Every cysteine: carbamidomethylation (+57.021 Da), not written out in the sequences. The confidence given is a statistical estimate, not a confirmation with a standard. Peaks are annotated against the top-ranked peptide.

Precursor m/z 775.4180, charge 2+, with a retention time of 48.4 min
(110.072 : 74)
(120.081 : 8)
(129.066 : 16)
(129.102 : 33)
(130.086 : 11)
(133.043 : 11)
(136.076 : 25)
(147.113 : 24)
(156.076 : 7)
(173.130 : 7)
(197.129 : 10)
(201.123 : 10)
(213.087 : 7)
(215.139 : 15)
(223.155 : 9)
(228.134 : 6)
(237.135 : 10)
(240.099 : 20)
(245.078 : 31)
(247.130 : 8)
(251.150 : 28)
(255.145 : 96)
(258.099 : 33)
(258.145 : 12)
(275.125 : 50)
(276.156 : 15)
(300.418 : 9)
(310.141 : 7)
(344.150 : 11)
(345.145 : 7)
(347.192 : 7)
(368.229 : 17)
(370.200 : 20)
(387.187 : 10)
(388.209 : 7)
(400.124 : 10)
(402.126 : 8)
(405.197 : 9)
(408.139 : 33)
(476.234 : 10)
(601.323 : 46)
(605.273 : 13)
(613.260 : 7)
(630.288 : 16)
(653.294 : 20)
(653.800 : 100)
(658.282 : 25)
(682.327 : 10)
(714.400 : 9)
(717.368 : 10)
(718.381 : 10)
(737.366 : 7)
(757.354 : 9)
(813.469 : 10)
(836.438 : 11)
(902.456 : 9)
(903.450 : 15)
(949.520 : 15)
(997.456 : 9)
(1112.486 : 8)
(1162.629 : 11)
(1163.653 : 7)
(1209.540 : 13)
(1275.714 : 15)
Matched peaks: y1 147.113; y2 276.156; y3 405.197; y5 601.323; y6 714.400; y7 813.469; y10 1162.629; y11 1275.714; b2 275.125; b3 388.209; b6 737.366; b7 836.438; b8 949.520; y1-H2O 129.102; y1-NH3 130.086; y2-H2O 258.145; y3-H2O 387.187; b3-H2O 370.200; a2 247.130; H immonium 110.072; Y immonium 136.076
Interpretation: HHLSYVVLPVEEK, 90%
Calculated mass: 1548.8300 Da
Matched intensity: 37%
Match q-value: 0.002
Precursor neutral mass: 1548.821 Da
Stretches of unproven order: S4-V6, P9-V10

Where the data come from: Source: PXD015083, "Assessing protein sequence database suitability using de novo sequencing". Experimental condition: organism: Leucoraja erinacea (little skate); material: ampullae of Lorenzini hydrogel; extract: tryptic digest, MCX solid phase extraction. Enzymatic digestion was performed using trypsin. The experiment used HCD for fragmentation.